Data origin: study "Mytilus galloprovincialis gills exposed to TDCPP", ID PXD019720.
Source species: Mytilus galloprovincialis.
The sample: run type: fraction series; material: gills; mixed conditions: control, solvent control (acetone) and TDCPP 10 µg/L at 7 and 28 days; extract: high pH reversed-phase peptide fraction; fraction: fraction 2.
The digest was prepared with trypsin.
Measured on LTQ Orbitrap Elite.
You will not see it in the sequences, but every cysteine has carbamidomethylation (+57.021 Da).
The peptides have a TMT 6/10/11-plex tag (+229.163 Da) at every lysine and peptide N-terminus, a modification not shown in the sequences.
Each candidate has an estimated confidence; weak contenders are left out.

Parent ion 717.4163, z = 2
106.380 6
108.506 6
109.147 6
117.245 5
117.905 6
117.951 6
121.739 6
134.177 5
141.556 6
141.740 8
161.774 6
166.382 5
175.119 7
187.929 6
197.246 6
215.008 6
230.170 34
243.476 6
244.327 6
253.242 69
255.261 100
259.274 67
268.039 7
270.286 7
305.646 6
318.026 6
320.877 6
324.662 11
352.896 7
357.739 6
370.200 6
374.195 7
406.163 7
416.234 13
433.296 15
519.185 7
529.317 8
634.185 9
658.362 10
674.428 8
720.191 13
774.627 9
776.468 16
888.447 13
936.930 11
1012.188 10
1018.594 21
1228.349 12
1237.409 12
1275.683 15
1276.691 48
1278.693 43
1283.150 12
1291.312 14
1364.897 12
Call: GELEETIGK - very likely, 90%
Share of listed intensity explained: 16% | Bonds covered: 5 of 8 | Protein: Dynein heavy chain, axonemal (MGAL_10B063050, A0A8B6DPS1) | Residues: 361-369 | Precursor neutral mass: 1432.818 Da | Stretches of unproven order: G1-E2, E5-T6, G8-K9
What each peak is:
y2 +GK	433.296
y5 +ETI	776.468
y7 +LE	1018.594
b2 +GE	416.234
b3 +L	529.317
b4 +E	658.362
b6 +ET	888.447
tag ion	230.170